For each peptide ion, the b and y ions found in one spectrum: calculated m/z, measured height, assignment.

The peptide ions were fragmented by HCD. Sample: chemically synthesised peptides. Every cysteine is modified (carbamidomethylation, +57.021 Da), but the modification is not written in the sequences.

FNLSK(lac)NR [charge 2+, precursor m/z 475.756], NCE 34
<pre>
175.119; 524 [y(1)]
262.119; 539 [b(2)]
289.162; 155 [y(2)]
345.201; 21 [y(5) 2+]
375.203; 23 [b(3)]
489.278; 459 [y(3)]
576.310; 1000 [y(4)]
689.394; 955 [y(5)]
803.437; 521 [y(6)]
</pre>

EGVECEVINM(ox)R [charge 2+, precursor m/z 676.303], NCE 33
<pre>
175.119; 1000 [y(1)]
187.071; 68 [b(2)]
286.140; 35 [b(3)]
436.197; 53 [y(3)]
549.281; 56 [y(4)]
648.350; 53 [y(5)]
777.392; 45 [y(6)]
</pre>

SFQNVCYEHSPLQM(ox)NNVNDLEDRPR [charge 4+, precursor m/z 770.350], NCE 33
<pre>
175.119; 478 [y(1)]
214.640; 627 [y(3) 2+]
235.108; 548 [b(2)]
272.154; 208 [y(4) 2+]
272.172; 232 [y(2)]
363.166; 214 [b(3)]
393.217; 490 [y(6) 2+]
428.273; 484 [y(3)]
477.209; 160 [b(4)]
507.752; 153 [y(8) 2+]
557.286; 232 [y(9) 2+]
609.632; 95 [y(15) 3+]
638.643; 101 [y(16) 3+]
671.329; 236 [y(11) 2+]
684.329; 102 [y(17) 3+]
731.825; 170 [b(12) 2+]
744.847; 175 [y(12) 2+]
781.698; 131 [y(19) 3+]
785.426; 303 [y(6)]
808.876; 99 [y(13) 2+]
865.418; 117 [y(14) 2+]
913.944; 1000 [y(15) 2+]
957.460; 579 [y(16) 2+]
1014.496; 192 [y(8)]
1025.990; 387 [y(17) 2+]
1090.511; 226 [y(18) 2+]
1172.043; 227 [y(19) 2+]
</pre>

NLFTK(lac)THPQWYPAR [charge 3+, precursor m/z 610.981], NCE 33
<pre>
175.119; 89 [y(1)]
228.134; 164 [b(2)]
246.156; 9 [y(2)]
343.209; 159 [y(3)]
375.203; 90 [b(3)]
389.211; 3 [b(6) 2+]
410.709; 3 [y(6) 2+]
459.235; 90 [y(7) 2+]
476.250; 5 [b(4)]
506.267; 106 [b(8) 2+]
506.272; 106 [y(4)]
527.765; 99 [y(8) 2+]
570.296; 6 [b(9) 2+]
578.288; 66 [y(9) 2+]
678.346; 152 [y(10) 2+]
692.352; 128 [y(5)]
728.870; 404 [y(11) 2+]
793.394; 96 [b(12) 2+]
802.404; 445 [y(12) 2+]
820.410; 70 [y(6)]
858.946; 10 [y(13) 2+]
917.463; 1000 [y(7)]
1054.522; 183 [y(8)]
1155.569; 164 [y(9)]
1355.686; 34 [y(10)]
1456.733; 5 [y(11)]
</pre>

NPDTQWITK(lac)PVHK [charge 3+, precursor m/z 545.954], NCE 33
<pre>
147.113; 81 [y(1)]
212.103; 81 [b(2)]
240.650; 32 [y(4) 2+]
284.172; 285 [y(2)]
327.130; 54 [b(3)]
340.708; 42 [y(5) 2+]
383.240; 40 [y(3)]
391.232; 125 [y(6) 2+]
428.178; 71 [b(4)]
447.774; 66 [y(7) 2+]
480.293; 839 [y(4)]
540.814; 29 [y(8) 2+]
556.236; 195 [b(5)]
655.367; 12 [y(10) 2+]
680.409; 244 [y(5)]
712.880; 9 [y(11) 2+]
742.315; 169 [b(6)]
761.407; 14 [y(12) 2+]
781.457; 1000 [y(6)]
855.400; 27 [b(7)]
894.541; 186 [y(7)]
956.447; 7 [b(8)]
1080.620; 71 [y(8)]
</pre>

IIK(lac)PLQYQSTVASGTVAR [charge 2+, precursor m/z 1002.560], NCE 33
<pre>
175.119; 305 [y(1)]
227.175; 70 [b(2)]
427.292; 322 [b(3)]
503.294; 52 [y(5)]
590.326; 140 [y(6)]
661.363; 196 [y(7)]
760.431; 75 [y(8)]
789.418; 126 [y(15) 2+]
861.479; 161 [y(9)]
889.476; 48 [y(16) 2+]
948.511; 335 [y(10)]
1076.569; 426 [y(11)]
1239.633; 492 [y(12)]
1367.691; 230 [y(13)]
1480.775; 103 [y(14)]
1577.828; 1000 [y(15)]
</pre>

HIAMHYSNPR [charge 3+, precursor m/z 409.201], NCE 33
<pre>
175.119; 215 [y(1)]
251.150; 217 [b(2)]
272.172; 222 [y(2)]
295.647; 136 [b(5) 2+]
322.187; 442 [b(3)]
386.215; 83 [y(3)]
387.188; 327 [y(6) 2+]
453.228; 306 [b(4)]
473.247; 665 [y(4)]
590.287; 108 [b(5)]
636.310; 1000 [y(5)]
773.369; 141 [y(6)]
</pre>

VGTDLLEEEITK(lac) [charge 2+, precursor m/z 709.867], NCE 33
<pre>
157.097; 346 [b(2)]
258.145; 138 [b(3)]
373.172; 239 [b(4)]
486.256; 120 [b(5)]
820.393; 879 [y(6)]
933.478; 1000 [y(7)]
1161.589; 379 [y(9)]
1262.636; 170 [y(10)]
1319.658; 413 [y(11)]
</pre>

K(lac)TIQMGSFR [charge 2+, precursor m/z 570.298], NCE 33
<pre>
175.119; 160 [y(1)]
299.144; 13 [y(5) 2+]
302.171; 315 [b(2)]
322.187; 40 [y(2)]
363.174; 10 [y(6) 2+]
409.219; 47 [y(3)]
415.255; 104 [b(3)]
419.716; 12 [y(7) 2+]
466.241; 362 [y(4)]
543.314; 38 [b(4)]
597.281; 498 [y(5)]
674.354; 7 [b(5)]
725.340; 719 [y(6)]
838.424; 1000 [y(7)]
939.472; 572 [y(8)]
</pre>

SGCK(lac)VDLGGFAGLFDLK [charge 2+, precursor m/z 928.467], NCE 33
<pre>
145.061; 56 [b(2)]
147.113; 166 [y(1)]
260.197; 361 [y(2)]
375.224; 261 [y(3)]
473.719; 18 [b(9) 2+]
505.208; 18 [b(4)]
522.292; 445 [y(4)]
604.276; 9 [b(5)]
635.376; 117 [y(5)]
692.398; 440 [y(6)]
763.435; 287 [y(7)]
889.408; 44 [b(8)]
910.503; 140 [y(8)]
946.430; 20 [b(9)]
967.525; 299 [y(9)]
1024.546; 1000 [y(10)]
1137.630; 400 [y(11)]
1252.657; 975 [y(12)]
1351.726; 455 [y(13)]
1551.842; 90 [y(14)]
</pre>

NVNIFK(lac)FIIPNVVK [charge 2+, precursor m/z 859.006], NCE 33
<pre>
147.113; 39 [y(1)]
214.119; 461 [b(2)]
246.181; 67 [y(2)]
328.162; 450 [b(3)]
345.250; 39 [y(3)]
441.246; 148 [b(4)]
459.293; 29 [y(4)]
556.345; 1000 [y(5)]
565.353; 5 [y(9) 2+]
588.314; 35 [b(5)]
638.887; 5 [y(10) 2+]
669.429; 216 [y(6)]
782.513; 121 [y(7)]
788.430; 39 [b(6)]
929.582; 249 [y(8)]
935.499; 27 [b(7)]
1048.583; 10 [b(8)]
1129.698; 161 [y(9)]
1161.667; 5 [b(9)]
1276.766; 199 [y(10)]
1389.850; 39 [y(11)]
1503.893; 33 [y(12)]
</pre>

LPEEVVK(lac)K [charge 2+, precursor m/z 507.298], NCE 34
<pre>
147.113; 226 [y(1)]
211.144; 80 [b(2)]
340.187; 25 [b(3)]
347.229; 310 [y(2)]
446.297; 190 [y(3)]
450.755; 1000 [y(7) 2+]
469.229; 63 [b(4)]
545.366; 144 [y(4)]
568.298; 16 [b(5)]
674.408; 326 [y(5)]
803.451; 436 [y(6)]
900.504; 287 [y(7)]
</pre>

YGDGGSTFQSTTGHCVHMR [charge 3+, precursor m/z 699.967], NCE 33
<pre>
175.119; 259 [y(1)]
221.092; 465 [b(2)]
306.159; 262 [y(2)]
336.119; 249 [b(3)]
393.140; 49 [b(4)]
420.192; 72 [y(6) 2+]
443.218; 448 [y(3)]
448.703; 62 [y(7) 2+]
450.162; 29 [b(5)]
499.226; 82 [y(8) 2+]
542.287; 229 [y(4)]
549.750; 95 [y(9) 2+]
593.266; 260 [y(10) 2+]
657.296; 206 [y(11) 2+]
702.317; 465 [y(5)]
730.830; 465 [y(12) 2+]
781.354; 389 [y(13) 2+]
785.310; 21 [b(8)]
824.870; 263 [y(14) 2+]
839.376; 309 [y(6)]
853.380; 211 [y(15) 2+]
881.891; 517 [y(16) 2+]
896.398; 631 [y(7)]
939.404; 363 [y(17) 2+]
967.915; 682 [y(18) 2+]
997.445; 511 [y(8)]
1098.493; 484 [y(9)]
1185.525; 1000 [y(10)]
1313.584; 446 [y(11)]
1460.652; 178 [y(12)]
1561.700; 26 [y(13)]
</pre>

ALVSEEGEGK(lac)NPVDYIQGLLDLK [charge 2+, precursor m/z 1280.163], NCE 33
<pre>
147.113; 282 [y(1)]
185.128; 525 [b(2)]
260.197; 718 [y(2)]
284.197; 193 [b(3)]
371.229; 217 [b(4)]
375.224; 409 [y(3)]
488.308; 506 [y(4)]
500.271; 111 [b(5)]
601.392; 155 [y(5)]
658.413; 764 [y(6)]
686.336; 101 [b(7)]
786.472; 448 [y(7)]
815.378; 76 [b(8)]
899.556; 315 [y(8)]
1062.619; 462 [y(9)]
1177.646; 361 [y(10)]
1276.715; 152 [y(11)]
1373.767; 1000 [y(12)]
1487.810; 322 [y(13)]
1687.927; 94 [y(14)]
1744.948; 186 [y(15)]
</pre>